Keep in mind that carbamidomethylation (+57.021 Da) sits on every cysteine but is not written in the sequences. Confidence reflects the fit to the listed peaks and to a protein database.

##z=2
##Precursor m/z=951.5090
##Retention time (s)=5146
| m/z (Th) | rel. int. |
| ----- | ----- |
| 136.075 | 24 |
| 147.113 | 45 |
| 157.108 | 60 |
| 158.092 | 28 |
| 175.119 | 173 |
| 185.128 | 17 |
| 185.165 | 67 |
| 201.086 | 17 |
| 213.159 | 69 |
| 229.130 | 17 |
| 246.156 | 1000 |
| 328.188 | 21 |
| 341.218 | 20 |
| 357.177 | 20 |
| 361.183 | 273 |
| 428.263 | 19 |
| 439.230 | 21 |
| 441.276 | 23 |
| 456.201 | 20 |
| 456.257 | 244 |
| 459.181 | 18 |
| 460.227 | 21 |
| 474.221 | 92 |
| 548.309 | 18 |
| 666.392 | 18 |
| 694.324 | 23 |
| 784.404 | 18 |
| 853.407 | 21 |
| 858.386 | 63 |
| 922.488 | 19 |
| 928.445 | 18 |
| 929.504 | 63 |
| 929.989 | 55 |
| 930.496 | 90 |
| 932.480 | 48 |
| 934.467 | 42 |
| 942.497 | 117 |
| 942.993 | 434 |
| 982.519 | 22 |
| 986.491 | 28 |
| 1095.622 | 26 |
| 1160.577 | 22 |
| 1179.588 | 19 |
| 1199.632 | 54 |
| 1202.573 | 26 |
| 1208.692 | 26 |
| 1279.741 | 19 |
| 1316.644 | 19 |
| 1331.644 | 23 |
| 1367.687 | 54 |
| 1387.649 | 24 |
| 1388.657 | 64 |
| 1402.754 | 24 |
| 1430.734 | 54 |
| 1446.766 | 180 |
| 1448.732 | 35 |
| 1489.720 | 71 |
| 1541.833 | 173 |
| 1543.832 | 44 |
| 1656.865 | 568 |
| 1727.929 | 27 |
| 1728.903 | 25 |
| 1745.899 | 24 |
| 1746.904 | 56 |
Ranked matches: {"RGLEPISTQLLAFDDAR": "50%", "RGLEPLSTQLLAFDDAR": "50%"}
I/L variants: identical fragment masses.
Observed mass: 1901.003 Da
Ions assigned (top candidate): 157.11 -> y1-H2O | 158.09 -> y1-NH3 | 175.12 -> y1 | 185.13 -> int. LA | 229.13 -> y2-NH3 | 246.16 -> y2 | 361.18 -> y3 | 428.26 -> a4 | 439.23 -> b4-NH3 | 456.26 -> b4 | 459.18 -> y4-NH3 | 548.31 -> b10^2 | 666.39 -> b6 | 694.32 -> y6 | 942.50 -> prec-H2O^2 | 942.99 -> prec-NH3^2 | 982.52 -> b9 | 1095.62 -> b10 | 1208.69 -> b11 | 1279.74 -> b12 | 1446.77 -> y13 | 1541.83 -> b14 | 1656.87 -> b15 | 1727.93 -> b16 | 1728.90 -> y16-NH3 | 1745.90 -> y16

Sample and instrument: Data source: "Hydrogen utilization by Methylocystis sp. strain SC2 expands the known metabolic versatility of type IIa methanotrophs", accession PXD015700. The material is from Methylocystis hydrogenophila. Cell pellets lysed by sonication in 2% sodium deoxycholate with TCEP at 95 °C, alkylated with iodoacetamide, digested with LysC and trypsin, SDC removed with TFA, C18 desalted; label-free LC-MS/MS on Q Exactive. Recorded for this sample: strain: SC2; material: cells. enzyme=trypsin. Acquisition instrument: Q Exactive.